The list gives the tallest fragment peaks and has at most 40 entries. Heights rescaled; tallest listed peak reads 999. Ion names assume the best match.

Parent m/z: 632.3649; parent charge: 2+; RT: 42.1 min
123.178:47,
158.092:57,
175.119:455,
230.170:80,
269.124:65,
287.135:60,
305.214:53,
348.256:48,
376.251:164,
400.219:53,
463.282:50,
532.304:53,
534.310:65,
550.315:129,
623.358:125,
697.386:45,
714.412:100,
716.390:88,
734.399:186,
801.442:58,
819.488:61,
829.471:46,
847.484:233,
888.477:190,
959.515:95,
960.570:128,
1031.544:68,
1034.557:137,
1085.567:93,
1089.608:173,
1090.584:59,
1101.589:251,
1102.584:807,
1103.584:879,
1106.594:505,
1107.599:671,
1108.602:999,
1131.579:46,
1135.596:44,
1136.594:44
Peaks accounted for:
158.09: y1-NH3
175.12: y1
287.14: y2-NH3
305.21: tag ion
348.26: a1
376.25: b1
400.22: y3-NH3
463.28: b2
532.30: b3-H2O
550.32: b3
623.36: precursor-H2O²⁺
697.39: y6-NH3
714.41: y6
716.39: b5-H2O
734.40: b5
801.44: y7
819.49: a6
829.47: b6-H2O
847.48: b6
888.48: y8
960.57: b7
1089.61: b8
Rank 1: (+304.21)-ASSPSLIER
Chance of being right: 99%
Mods: a TMTpro tag on the N-terminus | Molecular formula: C48[13C]7H95N13[15N]2O18 | Calculated mass: 1262.7155 Da | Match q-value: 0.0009 | Source protein: Uncharacterized protein C1orf226 (C1orf226, A1L170) | Position in protein: 221-229 | Observed mass: 1262.715 Da

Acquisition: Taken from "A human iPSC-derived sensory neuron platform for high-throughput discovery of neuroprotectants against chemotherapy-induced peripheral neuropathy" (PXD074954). organism=Homo sapiens. Conditions of this sample: run type: fraction series; extract: Fe-NTA phosphopeptide enrichment; fraction: 8. Proteolytic enzyme: trypsin. How were the spectra acquired? On Orbitrap Ascend, using HCD.